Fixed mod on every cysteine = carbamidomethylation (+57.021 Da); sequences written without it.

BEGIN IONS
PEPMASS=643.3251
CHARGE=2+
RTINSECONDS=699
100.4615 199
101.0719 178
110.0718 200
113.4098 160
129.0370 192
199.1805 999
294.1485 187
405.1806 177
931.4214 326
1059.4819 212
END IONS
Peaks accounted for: 199.1805 [a2], 931.4214 [y7], 1059.4819 [y8], 110.0718 [immonium H], 294.1485 [y2], 101.0719 [immonium Q], 405.1806 [y3-18]
Top hit: LLQEEIHEM[+15.9949]K 90%
Mods: oxidation on M9
Molecular formula: C55H92N14O19S
Matched intensity: 81%
Bond coverage: 3 of 9
From protein: Isoform 2 of Inhibitor of nuclear factor kappa-B kinase-interacting protein (Ikbip, Q9DBZ1-2)
Location: 118-127
Order taken from the database: E4-E8, M9-K10

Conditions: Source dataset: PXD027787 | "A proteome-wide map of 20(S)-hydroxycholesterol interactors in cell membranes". The sample comes from Mus musculus. Sample details: strain: NIH3T3; material: cell lysate; extract: biotinylated 20(S)-hydroxycholesterol probe pulldown. Protease: trypsin. The technique used to fragment the peptides was HCD.